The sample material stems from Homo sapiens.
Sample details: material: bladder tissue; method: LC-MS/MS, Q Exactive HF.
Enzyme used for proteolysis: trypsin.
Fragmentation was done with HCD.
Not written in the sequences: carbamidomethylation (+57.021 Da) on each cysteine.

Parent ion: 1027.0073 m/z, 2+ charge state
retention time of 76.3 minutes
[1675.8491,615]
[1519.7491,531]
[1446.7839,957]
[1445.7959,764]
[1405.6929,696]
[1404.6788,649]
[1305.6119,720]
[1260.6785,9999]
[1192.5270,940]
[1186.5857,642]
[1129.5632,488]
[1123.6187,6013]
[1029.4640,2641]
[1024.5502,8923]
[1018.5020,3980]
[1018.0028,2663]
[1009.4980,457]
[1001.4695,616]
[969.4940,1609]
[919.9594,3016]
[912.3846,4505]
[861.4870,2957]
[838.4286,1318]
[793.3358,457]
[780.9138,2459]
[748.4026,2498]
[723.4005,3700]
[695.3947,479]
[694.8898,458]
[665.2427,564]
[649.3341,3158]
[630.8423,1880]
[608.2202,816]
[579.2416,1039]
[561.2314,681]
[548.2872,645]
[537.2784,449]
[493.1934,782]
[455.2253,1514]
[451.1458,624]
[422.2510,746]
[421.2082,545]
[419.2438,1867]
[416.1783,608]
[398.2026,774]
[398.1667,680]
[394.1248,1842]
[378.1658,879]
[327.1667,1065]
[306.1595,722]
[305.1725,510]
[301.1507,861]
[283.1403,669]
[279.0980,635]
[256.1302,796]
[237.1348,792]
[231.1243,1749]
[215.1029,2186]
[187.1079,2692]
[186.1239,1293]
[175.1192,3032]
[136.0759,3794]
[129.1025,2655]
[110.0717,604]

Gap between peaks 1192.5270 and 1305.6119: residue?
Between the peaks lies a gap of 113.0849, matching leucine or isoleucine (L/I), for which the residue mass is 113.0841.

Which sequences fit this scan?
1. DVYDDGKHVYLVTELMR (secure)

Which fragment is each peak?
y1 175.1192, y2 306.1595, y3 419.2438, y4 548.2872, y5 649.3341, y6 748.4026, y7 861.4870, y8 1024.5502, y9 1123.6187, y10 1260.6785, y10++ 630.8423, y11++ 694.8898, y12 1445.7959, y12++ 723.4005, y13++ 780.9138, y14 1675.8491, y14++ 838.4286, y15++ 919.9594, y16++ 969.4940, b2 215.1029, b3 378.1658, b4 493.1934, b5 608.2202, b6 665.2427, b7 793.3358, b9 1029.4640, b10 1192.5270, b11 1305.6119, b12 1404.6788, b8-H2O 912.3846, a2 187.1079, a9 1001.4695, p-H2O++ 1018.0028, p-NH3++ 1018.5020, int. GK 186.1239, int. HV 237.1348, int. YD 279.0980, int. DGK 301.1507, int. YDD 394.1248, int. DDGK 416.1783, int. GKHV 422.2510, int. YDDG 451.1458, immonium H 110.0717, immonium Y 136.0759, y11++ isotope 695.3947, b12 isotope 1405.6929

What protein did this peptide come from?
Ribosomal protein S6 kinase alpha-1 (RPS6KA1, Q15418), residues 477 to 493.

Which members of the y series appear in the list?
y1, y2, y3, y4, y5, y6, y7, y8, y9, y10, y11, y12, y13, y14, y15 and y16.